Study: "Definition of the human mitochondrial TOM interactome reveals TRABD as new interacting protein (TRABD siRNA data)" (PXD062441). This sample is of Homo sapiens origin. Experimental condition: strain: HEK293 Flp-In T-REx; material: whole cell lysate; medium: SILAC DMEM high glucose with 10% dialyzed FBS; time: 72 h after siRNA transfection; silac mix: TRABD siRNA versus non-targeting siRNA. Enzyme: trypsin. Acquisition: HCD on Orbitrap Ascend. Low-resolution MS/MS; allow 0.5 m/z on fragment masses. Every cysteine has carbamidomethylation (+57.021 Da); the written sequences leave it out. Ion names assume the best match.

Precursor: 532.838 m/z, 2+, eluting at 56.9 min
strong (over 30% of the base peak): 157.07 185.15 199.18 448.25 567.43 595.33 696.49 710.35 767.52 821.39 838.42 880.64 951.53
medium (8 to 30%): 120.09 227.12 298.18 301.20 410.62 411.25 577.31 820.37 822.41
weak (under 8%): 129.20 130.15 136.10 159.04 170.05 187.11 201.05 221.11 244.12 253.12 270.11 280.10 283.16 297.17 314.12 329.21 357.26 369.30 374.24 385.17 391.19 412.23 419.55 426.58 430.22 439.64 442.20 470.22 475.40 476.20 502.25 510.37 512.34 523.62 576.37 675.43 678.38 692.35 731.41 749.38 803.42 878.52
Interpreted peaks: y3 411.25; y4 510.37; y5 567.43; y6 696.49; y7 767.52; y8 880.64; b4 369.30; y6-H2O 678.38; a2 157.07; y1 or b2 185.15; y2 or b3 298.18; y3 13C 412.23
Interpretation: ALLAEGVILR(+10) - almost certain
Molecular formula: C42[13C]6H87N9[15N]4O13
Theoretical neutral mass: 1063.6629 Da
Intensity explained: 39%
Bond coverage: 6 of 9
Protein: Small ribosomal subunit protein mS23 (MRPS23, Q9Y3D9)
Residues: 124-133
Neutral mass: 1063.661 Da
Residues whose order the peaks leave open: A1-L2, I8-R10